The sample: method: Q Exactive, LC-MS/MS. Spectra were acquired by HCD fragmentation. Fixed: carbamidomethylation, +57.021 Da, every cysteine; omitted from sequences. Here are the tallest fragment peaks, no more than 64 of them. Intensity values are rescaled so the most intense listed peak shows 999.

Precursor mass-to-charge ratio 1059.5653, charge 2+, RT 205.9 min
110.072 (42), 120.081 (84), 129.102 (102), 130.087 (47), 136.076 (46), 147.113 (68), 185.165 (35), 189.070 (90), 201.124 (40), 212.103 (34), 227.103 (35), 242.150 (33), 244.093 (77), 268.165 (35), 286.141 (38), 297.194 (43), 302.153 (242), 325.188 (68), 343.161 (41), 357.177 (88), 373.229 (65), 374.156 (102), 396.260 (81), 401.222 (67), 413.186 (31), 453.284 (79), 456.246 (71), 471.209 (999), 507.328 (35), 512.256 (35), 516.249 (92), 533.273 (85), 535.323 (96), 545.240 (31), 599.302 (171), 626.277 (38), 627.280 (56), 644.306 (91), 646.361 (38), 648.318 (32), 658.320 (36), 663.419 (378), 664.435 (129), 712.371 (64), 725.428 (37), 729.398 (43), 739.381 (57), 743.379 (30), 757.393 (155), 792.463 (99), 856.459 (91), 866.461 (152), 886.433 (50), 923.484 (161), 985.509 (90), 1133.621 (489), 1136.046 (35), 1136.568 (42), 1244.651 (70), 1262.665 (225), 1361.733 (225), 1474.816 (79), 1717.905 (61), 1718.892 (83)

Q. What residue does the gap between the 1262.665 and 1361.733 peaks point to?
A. gap=99.068; residue=valine (V); residue mass=99.068

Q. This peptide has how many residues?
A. Its length is 20 residues.

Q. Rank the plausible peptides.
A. MGLVDQLVEPLGPGLKPPEE (secure, 99%)

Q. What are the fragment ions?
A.
374.16,y3 +PEE
471.21,y4 +P
599.30,y5 +K
866.46,y8 +PGL
923.48,y9 +G
1133.62,y11 +PL
1262.67,y12 +E
1361.73,y13 +V
1474.82,y14 +L
1717.91,y16 +DQ
189.07,b2 +MG
302.15,b3 +L
401.22,b4 +V
516.25,b5 +D
644.31,b6 +Q
757.39,b7 +L
856.46,b8 +V
985.51,b9 +E
1244.65,y12-H2O
729.40,y14-NH3 2+
627.28,b6-NH3
739.38,b7-H2O
373.23,a4
212.10,internal GPG
227.10,internal EP
242.15,internal QL
244.09,internal DQ
268.17,internal PLG
325.19,internal LGPG
343.16,internal VDQ
357.18,internal DQL
396.26,internal PGLK
456.25,internal LVDQ
535.32,internal PLGPGL